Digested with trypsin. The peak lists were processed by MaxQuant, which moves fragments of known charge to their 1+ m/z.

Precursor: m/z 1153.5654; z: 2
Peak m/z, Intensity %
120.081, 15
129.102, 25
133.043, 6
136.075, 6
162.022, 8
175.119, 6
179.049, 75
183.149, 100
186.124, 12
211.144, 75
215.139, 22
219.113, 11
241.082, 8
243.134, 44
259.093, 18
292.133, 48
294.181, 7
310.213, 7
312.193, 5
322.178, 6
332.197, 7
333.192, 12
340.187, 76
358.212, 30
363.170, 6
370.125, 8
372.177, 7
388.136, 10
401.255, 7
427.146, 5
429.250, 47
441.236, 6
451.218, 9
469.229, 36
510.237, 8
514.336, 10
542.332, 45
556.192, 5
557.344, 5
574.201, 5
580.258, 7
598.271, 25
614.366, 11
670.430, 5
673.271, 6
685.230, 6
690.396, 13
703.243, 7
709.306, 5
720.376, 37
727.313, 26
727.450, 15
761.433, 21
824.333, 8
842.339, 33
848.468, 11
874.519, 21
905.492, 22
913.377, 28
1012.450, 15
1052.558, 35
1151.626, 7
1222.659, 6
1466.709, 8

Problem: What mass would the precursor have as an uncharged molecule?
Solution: 2305.116 Da, obtained as 2 × (m/z − 1.00728).

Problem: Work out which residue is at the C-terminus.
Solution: That is cysteine (C).

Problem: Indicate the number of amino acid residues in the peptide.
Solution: The peptide is 20 residues long.

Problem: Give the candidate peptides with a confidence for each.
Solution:
#1 IEPIEEEEDAVFGKPIFALC(cam) (prob. 98%)

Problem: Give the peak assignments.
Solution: imm F 120.081; imm C(cam) 133.043; y1 179.049; a2 215.139; b2 243.134; y2 292.133; a3 312.193; b3-H2O 322.178; internal IFA 332.197; internal FGK 333.192; b3 340.187; internal PIF 358.212; y3 363.170; internal EEE-H2O 370.125; internal IEE 372.177; internal EEE 388.136; internal PIFA 429.250; internal EPIE 469.229; y4 510.237; internal PIFAL 542.332; internal PIEEE 598.271; y6 720.376; internal PIEEEE 727.313; y7 848.468; y8 905.492; y9 1052.558; y10 1151.626; y11 1222.659